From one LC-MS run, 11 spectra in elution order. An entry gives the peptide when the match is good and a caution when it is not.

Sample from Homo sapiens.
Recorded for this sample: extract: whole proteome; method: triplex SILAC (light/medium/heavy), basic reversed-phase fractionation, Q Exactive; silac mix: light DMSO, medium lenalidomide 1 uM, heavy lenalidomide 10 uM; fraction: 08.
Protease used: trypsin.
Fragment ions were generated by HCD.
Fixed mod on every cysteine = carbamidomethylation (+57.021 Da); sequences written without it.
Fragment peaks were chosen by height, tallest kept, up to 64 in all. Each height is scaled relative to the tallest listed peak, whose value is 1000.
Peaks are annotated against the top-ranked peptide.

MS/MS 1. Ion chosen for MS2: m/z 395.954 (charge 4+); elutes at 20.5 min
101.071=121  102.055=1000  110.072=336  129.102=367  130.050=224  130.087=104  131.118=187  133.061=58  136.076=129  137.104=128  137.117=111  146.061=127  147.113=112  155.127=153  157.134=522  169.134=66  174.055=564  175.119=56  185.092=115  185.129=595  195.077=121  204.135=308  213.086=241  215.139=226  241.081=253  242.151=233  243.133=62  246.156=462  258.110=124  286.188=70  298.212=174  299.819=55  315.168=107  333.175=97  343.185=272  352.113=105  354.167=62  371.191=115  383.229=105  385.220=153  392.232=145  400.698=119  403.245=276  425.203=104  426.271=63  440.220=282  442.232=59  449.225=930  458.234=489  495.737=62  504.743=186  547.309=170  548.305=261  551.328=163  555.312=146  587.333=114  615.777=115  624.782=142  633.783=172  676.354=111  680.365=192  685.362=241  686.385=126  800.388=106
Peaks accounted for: Q immonium at 101.071; E immonium at 102.055; H immonium at 110.072; y1-H2O at 129.102; y1-NH3 at 130.087; y1 at 147.113; a2 at 157.134; b2 at 185.129; y2 at 204.135; b3 at 298.212; y8 3+ at 299.819; y3-H2O at 315.168; y3 at 333.175; y6 2+ at 343.185; internal LQE at 371.191; y7 2+ at 400.698; b4 at 426.271; y8-H2O 2+ at 440.220; internal ALQE at 442.232; y8 2+ at 449.225; y9-H2O 2+ at 504.743; y5 at 548.305; b5 at 555.312; y11-NH3 2+ at 633.783; y6 at 685.362; y7 at 800.388
ID: LALQEEPDHSKEGK (very high, 99%)

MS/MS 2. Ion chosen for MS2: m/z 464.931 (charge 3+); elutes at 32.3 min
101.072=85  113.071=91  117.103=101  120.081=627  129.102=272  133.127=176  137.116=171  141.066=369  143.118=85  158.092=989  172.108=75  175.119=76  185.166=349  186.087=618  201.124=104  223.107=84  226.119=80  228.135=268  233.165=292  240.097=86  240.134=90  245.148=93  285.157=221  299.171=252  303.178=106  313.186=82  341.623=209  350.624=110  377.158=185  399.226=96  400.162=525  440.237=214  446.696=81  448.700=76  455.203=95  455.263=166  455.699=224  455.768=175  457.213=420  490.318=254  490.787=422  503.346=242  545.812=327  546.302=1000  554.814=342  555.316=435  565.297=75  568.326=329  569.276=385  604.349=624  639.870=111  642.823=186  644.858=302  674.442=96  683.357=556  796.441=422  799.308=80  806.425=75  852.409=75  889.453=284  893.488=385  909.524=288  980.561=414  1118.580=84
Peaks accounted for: Q immonium at 101.072; a2 at 158.092; y1 at 175.119; b2 at 186.087; internal VQ at 228.135; b3 at 285.157; internal AVQ at 299.171; y2 at 303.178; internal QAL at 313.186; y3 at 440.237; y7 2+ at 455.263; y7 2+ iso1 at 455.768; y8 2+ at 490.787; b10 2+ at 545.812; y9-NH3 2+ at 546.302; y9 2+ at 554.814; y9 2+ iso1 at 555.316; y4 at 568.326; y10 2+ at 604.349; y11 2+ at 639.870; y5 at 683.357; y6 at 796.441; y7 at 909.524; y8 at 980.561
ID: NAVQALIDKHQR (very high, 99%)

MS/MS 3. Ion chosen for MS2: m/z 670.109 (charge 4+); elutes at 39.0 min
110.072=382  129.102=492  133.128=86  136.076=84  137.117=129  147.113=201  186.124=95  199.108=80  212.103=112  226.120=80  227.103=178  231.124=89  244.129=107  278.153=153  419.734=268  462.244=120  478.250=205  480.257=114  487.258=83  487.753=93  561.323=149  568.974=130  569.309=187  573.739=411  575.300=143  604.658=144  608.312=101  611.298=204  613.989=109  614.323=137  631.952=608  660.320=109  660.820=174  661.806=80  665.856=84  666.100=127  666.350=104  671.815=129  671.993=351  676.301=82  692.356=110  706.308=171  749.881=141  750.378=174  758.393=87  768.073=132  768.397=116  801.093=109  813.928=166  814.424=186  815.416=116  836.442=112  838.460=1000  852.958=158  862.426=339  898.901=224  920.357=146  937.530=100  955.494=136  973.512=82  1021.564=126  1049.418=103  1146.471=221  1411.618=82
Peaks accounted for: H immonium at 110.072; y1-H2O at 129.102; y1 at 147.113; internal PN at 212.103; b2-H2O at 226.120; b2-NH3 at 227.103; b2 at 244.129; y2 at 278.153; y7 2+ at 419.734; b4-H2O at 462.244; b8-H2O 2+ at 478.250; b4 at 480.257; b8 2+ at 487.258; y15 3+ at 568.974; y15 3+ iso1 at 569.309; b5 at 611.298; b16 3+ at 613.989; b16 3+ iso1 at 614.323; precursor-NH3 4+ at 665.856; internal PNLHVM at 692.356; b13 2+ at 749.881; b13 2+ iso1 at 750.378; b14 2+ at 813.928; b14 2+ iso1 at 814.424; b7 at 836.442; y7 at 838.460; y15 2+ at 852.958; b15-NH3 2+ at 862.426; y8 at 937.530; b8-H2O at 955.494; b8 at 973.512
ID: KDVHMPKHPELADKNVPNLHVMK (very high, 99%)

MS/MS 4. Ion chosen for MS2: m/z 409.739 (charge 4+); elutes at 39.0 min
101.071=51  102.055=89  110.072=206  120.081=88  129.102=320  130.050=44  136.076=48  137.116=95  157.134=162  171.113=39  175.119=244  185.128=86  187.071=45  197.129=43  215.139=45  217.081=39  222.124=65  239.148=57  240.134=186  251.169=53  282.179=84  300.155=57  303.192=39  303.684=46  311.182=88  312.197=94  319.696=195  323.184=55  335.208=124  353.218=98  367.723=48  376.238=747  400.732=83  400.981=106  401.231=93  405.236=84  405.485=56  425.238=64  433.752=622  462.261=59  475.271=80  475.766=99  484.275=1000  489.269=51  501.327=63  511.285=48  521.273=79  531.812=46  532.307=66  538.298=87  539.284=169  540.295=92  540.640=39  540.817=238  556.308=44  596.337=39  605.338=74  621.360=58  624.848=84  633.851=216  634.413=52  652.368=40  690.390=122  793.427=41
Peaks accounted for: a1 at 101.071; E immonium at 102.055; H immonium at 110.072; b2-H2O 2+ at 120.081; internal LG at 171.113; y1 at 175.119; internal GE at 187.071; internal LT-H2O at 197.129; internal LT at 215.139; internal TD at 217.081; b2-H2O at 239.148; b2-NH3 at 240.134; y4 2+ at 251.169; internal LGE at 300.155; y5-NH3 2+ at 311.182; y5 2+ at 319.696; y8 3+ at 323.184; b3-NH3 at 353.218; y6-NH3 2+ at 367.723; y6 2+ at 376.238; precursor-H2O 4+ at 405.236; precursor-NH3 4+ at 405.485; y7-NH3 2+ at 425.238; y7 2+ at 433.752; y8-H2O 2+ at 475.271; y8-NH3 2+ at 475.766; y8 2+ at 484.275; y4 at 501.327; y9-H2O 2+ at 531.812; y9-NH3 2+ at 532.307; b5-H2O at 538.298; b5-NH3 at 539.284; y9 2+ at 540.817; b5 at 556.308; y10-H2O 2+ at 596.337; y10 2+ at 605.338; y5-NH3 at 621.360; y11-H2O 2+ at 624.848; y11 2+ at 633.851; b6-NH3 at 652.368; y12 2+ at 690.390
ID: QKLGELTDLHGLRR (very high, 99%)

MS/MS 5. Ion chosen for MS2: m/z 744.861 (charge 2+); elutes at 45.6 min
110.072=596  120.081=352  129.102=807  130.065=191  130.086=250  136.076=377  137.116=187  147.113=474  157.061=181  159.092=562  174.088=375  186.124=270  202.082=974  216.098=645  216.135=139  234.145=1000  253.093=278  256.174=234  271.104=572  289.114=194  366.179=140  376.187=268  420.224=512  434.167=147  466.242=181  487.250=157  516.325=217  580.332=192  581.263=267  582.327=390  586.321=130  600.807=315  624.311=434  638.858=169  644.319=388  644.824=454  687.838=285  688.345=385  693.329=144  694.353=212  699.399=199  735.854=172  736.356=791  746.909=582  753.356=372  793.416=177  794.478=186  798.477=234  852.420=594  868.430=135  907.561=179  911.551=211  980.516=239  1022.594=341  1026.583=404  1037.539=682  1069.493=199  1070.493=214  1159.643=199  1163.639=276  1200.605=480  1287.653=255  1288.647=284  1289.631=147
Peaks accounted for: F immonium at 120.081; y1-H2O at 129.102; y1-NH3 at 130.086; Y immonium at 136.076; y1 at 147.113; W immonium at 159.092; a2 at 174.088; internal GK at 186.124; b2 at 202.082; y2-H2O at 216.135; y2 at 234.145; b3-H2O at 271.104; b3 at 289.114; y3 at 420.224; b4-H2O at 434.167; y10 2+ at 600.807; y5 at 624.311; y11 2+ at 644.319; y11 2+ iso1 at 644.824; y12 2+ at 687.838; y12 2+ iso1 at 688.345; precursor-H2O 2+ at 735.854; b7 at 736.356; y6 at 753.356; y7 at 852.420; y8 at 980.516; y9 at 1037.539; b10 at 1069.493; b10 iso1 at 1070.493; y10 at 1200.605
ID: NSSYGKVEGFWSK (very high, 99%)

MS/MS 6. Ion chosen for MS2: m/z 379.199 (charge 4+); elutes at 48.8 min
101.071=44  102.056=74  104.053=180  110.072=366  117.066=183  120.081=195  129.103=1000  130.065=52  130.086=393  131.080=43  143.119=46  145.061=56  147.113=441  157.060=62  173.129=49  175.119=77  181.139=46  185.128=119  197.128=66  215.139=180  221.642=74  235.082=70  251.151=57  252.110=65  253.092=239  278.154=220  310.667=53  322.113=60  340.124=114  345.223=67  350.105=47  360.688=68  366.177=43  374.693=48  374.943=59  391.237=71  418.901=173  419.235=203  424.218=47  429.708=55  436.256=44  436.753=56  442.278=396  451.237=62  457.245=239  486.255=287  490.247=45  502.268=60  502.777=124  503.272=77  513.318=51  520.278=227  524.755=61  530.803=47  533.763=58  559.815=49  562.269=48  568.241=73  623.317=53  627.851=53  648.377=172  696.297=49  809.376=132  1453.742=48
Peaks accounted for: Q immonium at 101.071; E immonium at 102.056; M immonium at 104.053; H immonium at 110.072; a2 at 117.066; y1-H2O at 129.103; y1-NH3 at 130.086; b2 at 145.061; y1 at 147.113; internal HL at 251.151; internal DH at 253.092; y2 at 278.154; internal SDH-H2O at 322.113; internal SDH at 340.124; internal DHL at 366.177; precursor-H2O 4+ at 374.693; precursor-NH3 4+ at 374.943; y3 at 391.237; y10 3+ at 418.901; y10 3+ iso1 at 419.235; y7-H2O 2+ at 436.256; y7-NH3 2+ at 436.753; y11 3+ at 457.245; y12 3+ at 486.255; y4-H2O at 502.268; y8 2+ at 502.777; y4 at 520.278; b10 2+ at 562.269; y10 2+ at 627.851; y5 at 648.377
ID: GSDHLDQLKEIMK (very high, 99%)

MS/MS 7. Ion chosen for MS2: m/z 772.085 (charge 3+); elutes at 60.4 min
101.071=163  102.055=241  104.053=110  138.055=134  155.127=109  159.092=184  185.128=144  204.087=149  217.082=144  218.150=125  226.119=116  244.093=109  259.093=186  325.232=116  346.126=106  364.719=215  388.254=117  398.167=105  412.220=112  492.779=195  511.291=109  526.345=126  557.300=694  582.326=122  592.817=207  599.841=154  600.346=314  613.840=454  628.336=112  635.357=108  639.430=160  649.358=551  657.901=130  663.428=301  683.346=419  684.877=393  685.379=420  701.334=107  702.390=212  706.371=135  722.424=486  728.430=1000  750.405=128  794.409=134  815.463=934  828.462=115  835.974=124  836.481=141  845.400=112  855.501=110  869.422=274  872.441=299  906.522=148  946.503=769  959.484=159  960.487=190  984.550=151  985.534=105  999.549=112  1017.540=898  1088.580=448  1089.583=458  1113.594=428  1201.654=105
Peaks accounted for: E immonium at 102.055; M immonium at 104.053; internal AI at 185.128; internal SE at 217.082; y2 at 218.150; internal EE at 259.093; internal SEE at 346.126; y8 2+ at 364.719; y4 at 388.254; internal PTAAA at 412.220; b9 2+ at 492.779; internal PTAAAV at 511.291; b5 at 526.345; b10 2+ at 557.300; y13-NH3 2+ at 592.817; b11 2+ at 613.840; b6 at 639.430; b12 2+ at 649.358; b13 2+ at 684.877; b13 2+ iso1 at 685.379; y8 at 728.430; y9 at 815.463; b8 at 855.501; y10 at 946.503; b9 at 984.550; y11 at 1017.540; y12 at 1088.580; y12 iso1 at 1089.583; b10 at 1113.594; y13 at 1201.654
ID: RKGAILSEEELAAMSPTAAAVAK (very high, 99%)

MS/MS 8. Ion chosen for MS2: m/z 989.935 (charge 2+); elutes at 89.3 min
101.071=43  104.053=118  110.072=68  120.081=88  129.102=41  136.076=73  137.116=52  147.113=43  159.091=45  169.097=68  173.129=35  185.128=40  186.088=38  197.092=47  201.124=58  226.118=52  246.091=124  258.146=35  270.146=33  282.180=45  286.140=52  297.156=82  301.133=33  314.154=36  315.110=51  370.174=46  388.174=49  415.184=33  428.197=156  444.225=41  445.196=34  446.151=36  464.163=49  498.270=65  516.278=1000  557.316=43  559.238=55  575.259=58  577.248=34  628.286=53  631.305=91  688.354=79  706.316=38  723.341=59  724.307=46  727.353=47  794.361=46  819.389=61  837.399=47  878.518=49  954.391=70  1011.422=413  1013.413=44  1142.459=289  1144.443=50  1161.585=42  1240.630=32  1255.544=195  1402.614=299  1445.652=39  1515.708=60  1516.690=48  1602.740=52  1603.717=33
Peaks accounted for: Q immonium at 101.071; M immonium at 104.053; F immonium at 120.081; y1-H2O at 129.102; Y immonium at 136.076; y1 at 147.113; internal SI-CO at 173.129; internal SI at 201.124; b3 at 246.091; y2-NH3 at 258.146; internal PGSQ at 370.174; b5-H2O at 446.151; b5 at 464.163; y5-H2O at 498.270; y5 at 516.278; b6-H2O at 559.238; b6 at 577.248; y6 at 631.305; y7 at 794.361; b8-H2O at 819.389; b8 at 837.399; y8 at 954.391; y9 at 1011.422; y10 at 1142.459; y11 at 1255.544; y12 at 1402.614; y13 at 1515.708; y14 at 1602.740
ID: GGMMSIFLMGCYDPGSQK (very high, 99%)

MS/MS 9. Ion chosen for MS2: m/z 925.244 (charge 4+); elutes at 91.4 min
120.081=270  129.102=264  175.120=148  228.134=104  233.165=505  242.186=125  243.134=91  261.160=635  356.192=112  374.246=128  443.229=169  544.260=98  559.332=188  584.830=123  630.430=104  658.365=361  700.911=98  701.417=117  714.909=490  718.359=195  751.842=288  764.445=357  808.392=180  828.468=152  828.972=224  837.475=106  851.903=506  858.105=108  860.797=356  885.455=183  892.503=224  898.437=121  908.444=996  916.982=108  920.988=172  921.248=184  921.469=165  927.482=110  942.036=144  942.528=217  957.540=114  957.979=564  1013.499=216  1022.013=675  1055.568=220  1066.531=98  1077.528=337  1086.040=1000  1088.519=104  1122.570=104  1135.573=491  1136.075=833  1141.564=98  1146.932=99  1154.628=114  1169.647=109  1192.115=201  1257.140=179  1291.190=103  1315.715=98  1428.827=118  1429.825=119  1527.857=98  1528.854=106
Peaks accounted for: F immonium at 120.081; y1 at 175.120; internal VQ at 228.134; a2 at 233.165; internal LK at 242.186; internal EL at 243.134; b2 at 261.160; internal VQQ at 356.192; b3 at 374.246; y7 2+ at 443.229; y9 2+ at 544.260; y4 at 559.332; b5 at 630.430; b11 2+ at 658.365; b12 2+ at 714.909; y13 2+ at 751.842; b13 2+ at 764.445; y14 2+ at 808.392; b14 2+ at 828.468; b14 2+ iso1 at 828.972; y15 2+ at 851.903; y7 at 885.455; b15 2+ at 892.503; y16 2+ at 908.444; precursor-NH3 4+ at 920.988; b16 2+ at 942.036; y17 2+ at 957.979; y18-NH3 2+ at 1013.499; y18 2+ at 1022.013; y19-NH3 2+ at 1077.528; y19 2+ at 1086.040; y20 2+ at 1135.573; y20 2+ iso1 at 1136.075; b10-NH3 at 1169.647; y21 2+ at 1192.115; b11 at 1315.715
ID: LFLKKPTETQELVQQVLSLATQDSDNPDLRDR (very high, 99%)

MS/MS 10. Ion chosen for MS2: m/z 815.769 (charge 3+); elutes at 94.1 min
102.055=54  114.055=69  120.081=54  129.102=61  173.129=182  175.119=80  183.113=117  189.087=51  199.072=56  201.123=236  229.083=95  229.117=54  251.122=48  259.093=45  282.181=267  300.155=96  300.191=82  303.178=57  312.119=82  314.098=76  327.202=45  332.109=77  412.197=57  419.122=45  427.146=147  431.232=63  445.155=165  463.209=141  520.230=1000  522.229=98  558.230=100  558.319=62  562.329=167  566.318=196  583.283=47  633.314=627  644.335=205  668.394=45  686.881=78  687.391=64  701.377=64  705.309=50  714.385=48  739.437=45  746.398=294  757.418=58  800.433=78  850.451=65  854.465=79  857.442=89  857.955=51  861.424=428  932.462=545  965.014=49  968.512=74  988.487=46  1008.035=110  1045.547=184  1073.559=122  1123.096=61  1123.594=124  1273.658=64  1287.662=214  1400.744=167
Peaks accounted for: a2 at 173.129; y1 at 175.119; b2-H2O at 183.113; internal ST at 189.087; b2 at 201.123; internal DL at 229.117; b3-H2O at 282.181; internal LAD at 300.155; b3 at 300.191; y2 at 303.178; internal PTK at 327.202; b4 at 431.232; y3 at 463.209; y4 at 520.230; y5 at 633.314; b12 2+ at 644.335; internal PTKDLL at 668.394; y12 2+ at 701.377; b7-H2O at 714.385; y6 at 746.398; b14 2+ at 757.418; y14 2+ at 800.433; b16 2+ at 850.451; y7 at 861.424; y8 at 932.462; y18 2+ at 1008.035; y9 at 1045.547; y19 2+ at 1073.559; y20 2+ at 1123.096; y20 2+ iso1 at 1123.594; y11 at 1273.658; b12 at 1287.662; b13 at 1400.744
ID: VTVMSTINPTKDLLADLIGCQR (very high, 99%)

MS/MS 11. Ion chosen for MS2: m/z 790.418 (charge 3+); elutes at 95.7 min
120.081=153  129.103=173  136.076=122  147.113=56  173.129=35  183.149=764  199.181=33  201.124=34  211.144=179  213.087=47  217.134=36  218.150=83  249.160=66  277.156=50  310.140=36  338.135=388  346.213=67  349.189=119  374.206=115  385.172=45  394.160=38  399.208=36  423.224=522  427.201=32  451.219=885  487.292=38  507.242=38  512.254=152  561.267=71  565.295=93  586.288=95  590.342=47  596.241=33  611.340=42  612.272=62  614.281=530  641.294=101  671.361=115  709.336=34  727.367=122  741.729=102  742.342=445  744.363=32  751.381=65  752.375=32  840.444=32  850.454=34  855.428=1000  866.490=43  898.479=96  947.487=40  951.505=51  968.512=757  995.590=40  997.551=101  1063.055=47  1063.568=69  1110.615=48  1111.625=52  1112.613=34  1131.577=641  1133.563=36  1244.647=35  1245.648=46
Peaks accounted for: F immonium at 120.081; Y immonium at 136.076; a2 at 217.134; y7 at 898.479; y8 at 997.551; y18 2+ at 1063.055; y9 at 1110.615; y9 iso1 at 1111.625
ID: FPDATEDELLKIVGNLLYYR (low, 60%); alternatively other (low, 40%)